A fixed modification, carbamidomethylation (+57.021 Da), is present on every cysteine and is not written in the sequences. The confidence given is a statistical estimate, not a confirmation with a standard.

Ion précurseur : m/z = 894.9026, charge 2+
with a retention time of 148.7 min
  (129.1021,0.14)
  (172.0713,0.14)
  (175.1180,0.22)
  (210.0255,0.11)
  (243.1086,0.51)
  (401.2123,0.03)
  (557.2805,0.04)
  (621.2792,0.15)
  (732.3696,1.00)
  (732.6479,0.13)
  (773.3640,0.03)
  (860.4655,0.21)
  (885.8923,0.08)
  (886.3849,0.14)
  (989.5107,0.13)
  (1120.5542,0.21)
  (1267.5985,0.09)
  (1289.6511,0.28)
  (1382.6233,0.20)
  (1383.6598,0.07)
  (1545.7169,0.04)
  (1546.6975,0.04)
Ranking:
  NGAYDFMEKPFSPER as its M+1 isotope (0.80)
  DGAYDFMEKPFSPER (0.05)
More than one sequence is compatible with the scan.
Peak labels (top candidate): 175.1180 (y(1)), 401.2123 (y(3)), 732.3696 (y(6)), 860.4655 (y(7)), 989.5107 (y(8)), 1120.5542 (y(9)), 1267.5985 (y(10)), 1382.6233 (y(11)), 1545.7169 (y(12)), 773.3640 (y(12)^2), 172.0713 (b(2)), 243.1086 (b(3)), 885.8923 (parent-NH3^2)

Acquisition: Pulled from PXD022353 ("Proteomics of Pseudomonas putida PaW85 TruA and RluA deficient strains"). Source organism: Pseudomonas putida KT2440. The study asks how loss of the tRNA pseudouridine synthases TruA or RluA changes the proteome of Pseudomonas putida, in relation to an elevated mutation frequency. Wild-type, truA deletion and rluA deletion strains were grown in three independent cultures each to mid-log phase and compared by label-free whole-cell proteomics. Conditions of this sample: strain: PaW85 (KT2440 isogenic); material: whole cells; genotype: wild type; medium: M9 glucose + casamino acids; time: mid-log phase. Protease for the digest: trypsin. Tandem mass spectra were obtained on LTQ Orbitrap XL.